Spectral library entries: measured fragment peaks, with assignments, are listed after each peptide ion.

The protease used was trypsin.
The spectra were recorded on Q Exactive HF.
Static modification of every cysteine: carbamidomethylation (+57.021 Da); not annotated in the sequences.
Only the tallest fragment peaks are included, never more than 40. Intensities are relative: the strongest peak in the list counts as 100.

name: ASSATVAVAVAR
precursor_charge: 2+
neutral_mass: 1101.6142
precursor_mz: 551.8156
M/Z	Int.	Ion
143.117	10	int(VA-CO)
147.112	10
159.076	4	b2+
171.112	14	int(VA)
173.091	14	int(AT)
173.128	9	int(TV-CO)
175.118	53	y1+
185.164	4
187.107	9
201.123	15	int(TV)
215.102	4
215.139	9
228.097	16	b3-H2O+
233.128	15
246.154	4	y2+
401.213	15
416.260	20	y4+
494.787	16
515.329	32	y5+
586.365	100	y6+
685.432	45	y7+
786.480	61	y8+
819.380	4
840.415	4
857.518	8	y9+
944.551	9	y10+
$$$$
Posterior probability: 0.99